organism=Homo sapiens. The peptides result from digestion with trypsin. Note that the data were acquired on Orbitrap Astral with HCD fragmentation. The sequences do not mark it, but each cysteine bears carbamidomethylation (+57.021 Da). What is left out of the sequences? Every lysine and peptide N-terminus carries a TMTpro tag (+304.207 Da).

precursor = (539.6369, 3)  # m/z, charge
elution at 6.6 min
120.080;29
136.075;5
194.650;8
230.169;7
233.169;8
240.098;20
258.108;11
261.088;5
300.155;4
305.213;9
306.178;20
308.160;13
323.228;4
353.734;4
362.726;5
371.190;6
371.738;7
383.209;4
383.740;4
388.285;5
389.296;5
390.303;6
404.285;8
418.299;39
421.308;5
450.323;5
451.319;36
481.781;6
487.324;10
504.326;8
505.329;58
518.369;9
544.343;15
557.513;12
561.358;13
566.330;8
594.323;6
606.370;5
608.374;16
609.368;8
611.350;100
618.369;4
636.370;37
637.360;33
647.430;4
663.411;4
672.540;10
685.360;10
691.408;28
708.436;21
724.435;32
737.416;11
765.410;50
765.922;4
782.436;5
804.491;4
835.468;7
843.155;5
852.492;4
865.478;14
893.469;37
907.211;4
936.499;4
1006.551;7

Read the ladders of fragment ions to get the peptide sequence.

Precursor (3+) at m/z 539.6369: neutral mass 1615.889 Da.

y series, C-terminal residue first, counted from water plus a proton (19.018):
y1 451.319: +432.301 = K(+304.21)
y2 611.350: +160.031 = C(+57.02)
y3 724.435: +113.085 = L/I
y4 852.492: +128.057 = Q
Taking the last y ion from MH+ leaves 764.40 = an open gap

b ladder, read from the N-terminal end, beginning with a proton (1.007):
b1 418.299: +417.292 = L/I with the terminal +304.21
b2 505.329: +87.030 = S
b3 636.370: +131.041 = M
b4 765.410: +129.040 = E
b5 893.469: +128.059 = Q
b6 1006.551: +113.082 = L/I
Whole peptide (MH+, less water) minus the last b ion: 592.33 = a gap that may be C(+57.02) + K(+304.21) (this step gives no order)

The peptide LSMEQICK is the match, with a theoretical mass of 1615.892 Da. The steps do not tell L from I, so the letters chosen there are not shown by the ladders.

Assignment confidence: 99%
Peak identities: [(240.098, "EQ-H2O internal"), (258.108, "EQ internal"), (261.088, "ME internal"), (305.213, "cleaved tag"), (306.178, "y2²⁺"), (371.190, "EQI internal"), (390.303, "a1"), (418.299, "b1"), (451.319, "y1"), (487.324, "b2-H2O"), (505.329, "b2"), (594.323, "y2-NH3"), (608.374, "a3"), (611.350, "y2"), (636.370, "b3"), (724.435, "y3"), (737.416, "a4"), (765.410, "b4"), (835.468, "y4-NH3"), (852.492, "y4"), (865.478, "a5"), (893.469, "b5"), (1006.551, "b6")]